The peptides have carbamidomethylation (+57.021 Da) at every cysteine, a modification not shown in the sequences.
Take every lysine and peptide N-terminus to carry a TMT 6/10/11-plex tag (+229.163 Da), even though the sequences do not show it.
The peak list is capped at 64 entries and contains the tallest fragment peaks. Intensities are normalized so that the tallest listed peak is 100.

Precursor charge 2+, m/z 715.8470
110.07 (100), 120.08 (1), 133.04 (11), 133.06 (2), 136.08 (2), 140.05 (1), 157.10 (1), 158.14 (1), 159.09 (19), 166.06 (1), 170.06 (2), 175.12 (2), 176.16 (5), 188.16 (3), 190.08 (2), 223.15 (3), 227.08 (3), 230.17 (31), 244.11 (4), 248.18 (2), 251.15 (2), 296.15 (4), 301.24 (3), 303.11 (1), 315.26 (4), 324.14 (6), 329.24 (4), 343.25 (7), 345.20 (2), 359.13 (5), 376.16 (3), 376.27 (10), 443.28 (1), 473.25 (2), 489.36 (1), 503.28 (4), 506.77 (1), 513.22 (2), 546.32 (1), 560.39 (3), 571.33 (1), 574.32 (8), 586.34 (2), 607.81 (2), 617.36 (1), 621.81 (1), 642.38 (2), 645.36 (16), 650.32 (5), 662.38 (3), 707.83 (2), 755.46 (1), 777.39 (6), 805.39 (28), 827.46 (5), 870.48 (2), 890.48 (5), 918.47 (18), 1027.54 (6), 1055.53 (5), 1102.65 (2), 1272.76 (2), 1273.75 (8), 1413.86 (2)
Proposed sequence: ICAACLHWGN - confident
PTMs: only the fixed ones; Chemical formula: C59[13C]4H96N17[15N]O16S2; Calculated mass: 1429.6798 Da; Intensity explained: 76%; Bonds covered: 9 of 9; Precursor neutral mass: 1429.679 Da; Peptide ends: one end was not made by the enzyme
Peaks accounted for:
110.07 100 Imm-H
120.08 1 n/a
133.04 11 Imm-C(cam)
133.06 2 y1
136.08 2 n/a
140.05 1 n/a
157.10 1 n/a
158.14 1 n/a
159.09 19 Imm-W
166.06 1 n/a
170.06 2 n/a
175.12 2 n/a
176.16 5 n/a
188.16 3 n/a
190.08 2 y2
223.15 3 int LH-CO
227.08 3 n/a
230.17 31 whole tag
244.11 4 int WG
248.18 2 n/a
251.15 2 int LH
296.15 4 int HW-CO
301.24 3 n/a
303.11 1 int CAA
315.26 4 a1
324.14 6 int HW
329.24 4 n/a
343.25 7 b1
345.20 2 n/a
359.13 5 y3-NH3
376.16 3 y3
376.27 10 n/a
443.28 1 n/a
473.25 2 n/a
489.36 1 n/a
503.28 4 b2
506.77 1 n/a
513.22 2 y4
546.32 1 a3
560.39 3 n/a
571.33 1 n/a
574.32 8 b3
586.34 2 n/a
607.81 2 n/a
617.36 1 a4
621.81 1 n/a
642.38 2 n/a
645.36 16 b4
650.32 5 n/a
662.38 3 n/a
707.83 2 n/a
755.46 1 n/a
777.39 6 a5
805.39 28 b5
827.46 5 n/a
870.48 2 n/a
890.48 5 a6
918.47 18 b6
1027.54 6 a7
1055.53 5 b7
1102.65 2 n/a
1272.76 2 n/a
1273.75 8 n/a
1413.86 2 n/a

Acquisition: Source species: Nematostella vectensis. Conditions of this sample: material: decellularized mesoglea (extracellular matrix). The proteins had been digested by trypsin. The instrument used was Q Exactive.